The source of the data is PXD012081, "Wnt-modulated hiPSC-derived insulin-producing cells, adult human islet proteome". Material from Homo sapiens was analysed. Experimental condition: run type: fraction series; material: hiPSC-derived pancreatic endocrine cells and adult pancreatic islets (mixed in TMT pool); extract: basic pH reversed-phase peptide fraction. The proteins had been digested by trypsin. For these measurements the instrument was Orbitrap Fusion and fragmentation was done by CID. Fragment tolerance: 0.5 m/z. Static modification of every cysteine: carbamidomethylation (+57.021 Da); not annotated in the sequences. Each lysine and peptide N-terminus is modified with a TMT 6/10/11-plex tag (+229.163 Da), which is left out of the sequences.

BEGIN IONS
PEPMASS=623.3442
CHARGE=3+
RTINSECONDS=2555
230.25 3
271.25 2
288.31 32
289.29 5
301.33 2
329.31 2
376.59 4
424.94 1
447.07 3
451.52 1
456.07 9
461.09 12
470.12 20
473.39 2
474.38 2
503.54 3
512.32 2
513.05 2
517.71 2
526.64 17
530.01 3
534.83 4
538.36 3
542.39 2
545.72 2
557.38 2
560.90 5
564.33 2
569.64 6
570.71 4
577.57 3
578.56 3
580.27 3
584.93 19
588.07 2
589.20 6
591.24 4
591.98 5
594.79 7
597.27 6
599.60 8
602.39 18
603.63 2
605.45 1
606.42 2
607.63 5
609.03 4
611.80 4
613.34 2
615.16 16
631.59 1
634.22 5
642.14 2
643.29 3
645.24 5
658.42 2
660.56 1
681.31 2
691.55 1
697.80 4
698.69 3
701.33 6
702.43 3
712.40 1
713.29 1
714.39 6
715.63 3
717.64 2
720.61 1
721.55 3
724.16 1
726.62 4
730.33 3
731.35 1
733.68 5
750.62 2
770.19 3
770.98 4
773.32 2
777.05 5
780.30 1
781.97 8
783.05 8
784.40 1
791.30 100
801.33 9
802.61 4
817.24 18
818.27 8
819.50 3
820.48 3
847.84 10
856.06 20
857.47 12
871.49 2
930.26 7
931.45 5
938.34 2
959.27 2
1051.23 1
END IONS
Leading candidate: ALQTASHLSQQADLR (prob. 0.99)
Chemical formula: C76[13C]4H135N24[15N]O26
Calculated monoisotopic mass: 1867.0115 Da
Precursor error: -0.4 ppm
Bonds covered: 10 of 14
Protein: Dolichyl-diphosphooligosaccharide--protein glycosyltransferase subunit 2 (RPN2, P04844)
Specificity: one end was not made by the enzyme
Peak identities: y2 = 288.31, y4-18 = 456.07, b7-18^2 or b7-17^2 = 461.09, b7^2 = 470.12, b8^2 = 526.64, b3 = 542.39, y5 = 602.39, y11^2 = 613.34, b4 = 643.29, b5 = 714.39, y6 = 730.33, y6+i = 731.35, b13-18^2 = 781.97, b13^2 = 791.30, b6 = 801.33, y7 = 817.24, y7+i = 818.27, b14^2 = 847.84